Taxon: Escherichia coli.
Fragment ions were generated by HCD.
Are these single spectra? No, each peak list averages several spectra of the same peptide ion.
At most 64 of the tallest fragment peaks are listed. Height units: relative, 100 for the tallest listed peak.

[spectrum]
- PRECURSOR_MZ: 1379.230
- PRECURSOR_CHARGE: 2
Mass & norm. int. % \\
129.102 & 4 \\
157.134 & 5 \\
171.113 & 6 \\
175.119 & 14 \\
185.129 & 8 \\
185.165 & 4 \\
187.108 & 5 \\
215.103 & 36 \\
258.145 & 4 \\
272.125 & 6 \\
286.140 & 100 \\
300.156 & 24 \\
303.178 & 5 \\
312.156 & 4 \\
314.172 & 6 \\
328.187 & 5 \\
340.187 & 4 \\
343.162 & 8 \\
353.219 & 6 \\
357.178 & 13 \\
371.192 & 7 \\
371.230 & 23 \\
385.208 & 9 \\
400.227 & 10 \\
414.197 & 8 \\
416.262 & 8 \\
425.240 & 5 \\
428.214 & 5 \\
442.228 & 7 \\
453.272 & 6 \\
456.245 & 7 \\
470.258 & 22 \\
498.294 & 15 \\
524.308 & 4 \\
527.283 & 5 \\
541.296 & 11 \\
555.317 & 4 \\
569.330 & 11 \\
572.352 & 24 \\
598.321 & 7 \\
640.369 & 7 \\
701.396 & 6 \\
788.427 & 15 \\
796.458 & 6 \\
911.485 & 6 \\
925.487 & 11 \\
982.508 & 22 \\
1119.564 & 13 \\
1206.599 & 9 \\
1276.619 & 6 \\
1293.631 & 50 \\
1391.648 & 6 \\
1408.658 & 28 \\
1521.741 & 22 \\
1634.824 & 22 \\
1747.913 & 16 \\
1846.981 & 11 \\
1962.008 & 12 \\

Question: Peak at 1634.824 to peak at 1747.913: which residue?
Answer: That is a gap of 113.089, so it matches leucine or isoleucine (L/I) (residue mass 113.084).

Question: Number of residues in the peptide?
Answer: The peptide has 27 residues.

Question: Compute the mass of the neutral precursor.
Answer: 2756.445 Da, found by subtracting 1.00728 from the m/z and multiplying the difference by 2.

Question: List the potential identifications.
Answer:
  VDALVAAGVDVLLIDSSHGHSEGVLQR - almost certain

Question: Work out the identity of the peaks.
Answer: int. AL-CO (157.134) | int. VA (171.113) | y1+ (175.119) | int. AL (185.129) | a2+ (187.108) | b2+ (215.103) | a3+ (258.145) | int. GVD (272.125) | b3+ (286.140) | int. DAL (300.156) | y2+ (303.178) | int. VDV (314.172) | int. DVL (328.187) | int. AGVD (343.162) | int. GVDV (371.192) | y3+ (416.262) | b5+ (498.294) | b6+ (569.330) | y5+ (572.352) | b7+ (640.369) | y6+ (701.396) | y7+ (788.427) | b9+ (796.458) | b10+ (911.485) | y8+ (925.487) | y9+ (982.508) | y10+ (1119.564) | y11+ (1206.599) | y12+ (1293.631) | y13+ (1408.658) | y14+ (1521.741) | y15+ (1634.824) | y16+ (1747.913) | y17+ (1846.981) | y18+ (1962.008)

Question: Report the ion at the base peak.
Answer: mz=286.140; ion=b3+; description=the first 3 residues (VDA), charge 1+

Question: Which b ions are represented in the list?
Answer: b2, b3, b5, b6, b7, b9 and b10.

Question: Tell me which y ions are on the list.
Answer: y1, y2, y3, y5, y6, y7, y8, y9, y10, y11, y12, y13, y14, y15, y16, y17 and y18.